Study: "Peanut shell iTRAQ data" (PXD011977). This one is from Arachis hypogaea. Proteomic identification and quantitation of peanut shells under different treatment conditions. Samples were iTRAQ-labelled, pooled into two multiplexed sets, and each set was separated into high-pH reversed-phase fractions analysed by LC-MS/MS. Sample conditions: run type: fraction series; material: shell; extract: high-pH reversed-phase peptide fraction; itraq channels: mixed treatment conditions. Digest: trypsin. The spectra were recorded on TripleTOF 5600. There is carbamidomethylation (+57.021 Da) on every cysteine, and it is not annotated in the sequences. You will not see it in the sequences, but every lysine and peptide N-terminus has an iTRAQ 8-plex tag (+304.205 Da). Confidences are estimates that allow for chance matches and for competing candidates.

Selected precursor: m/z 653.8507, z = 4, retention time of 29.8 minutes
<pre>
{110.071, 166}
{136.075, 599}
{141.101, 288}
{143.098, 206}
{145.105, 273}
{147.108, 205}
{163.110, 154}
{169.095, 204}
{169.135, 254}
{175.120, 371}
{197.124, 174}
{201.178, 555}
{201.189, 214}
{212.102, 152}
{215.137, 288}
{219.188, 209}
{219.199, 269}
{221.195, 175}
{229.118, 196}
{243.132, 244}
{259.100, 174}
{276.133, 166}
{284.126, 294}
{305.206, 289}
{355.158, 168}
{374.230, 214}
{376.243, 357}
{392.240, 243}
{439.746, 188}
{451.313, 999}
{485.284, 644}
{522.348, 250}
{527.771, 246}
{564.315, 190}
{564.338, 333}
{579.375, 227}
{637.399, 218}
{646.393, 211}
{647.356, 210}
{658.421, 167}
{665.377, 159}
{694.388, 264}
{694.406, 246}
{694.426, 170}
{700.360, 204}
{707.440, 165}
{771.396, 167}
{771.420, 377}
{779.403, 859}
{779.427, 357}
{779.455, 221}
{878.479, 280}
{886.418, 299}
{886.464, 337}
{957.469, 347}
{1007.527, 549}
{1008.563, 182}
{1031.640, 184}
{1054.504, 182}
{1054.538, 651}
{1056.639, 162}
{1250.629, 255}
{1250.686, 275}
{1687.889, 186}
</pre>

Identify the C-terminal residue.
That is arginine (R).

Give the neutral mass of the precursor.
The m/z less the proton mass (1.00728), all multiplied by 4, is 2611.374 Da.

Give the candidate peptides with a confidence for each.
STATNVEIELPVPADATNPNVR, 99%

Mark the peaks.
  175.12 y1
  284.13 PAD internal
  392.24 b1
  485.28 y4
  527.77 y10 2+
  564.34 b3
  647.36 b4-H2O
  665.38 b4
  700.36 y6
  771.42 y7
  779.43 b5
  878.48 b6
  957.47 y9
  1007.53 b7
  1054.54 y10
  1250.63 y12

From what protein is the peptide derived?
MHD domain-containing protein (Ahy_A03g011140, A0A445DPR4), residues 347 to 368; it is shared, with other genes numbering 1.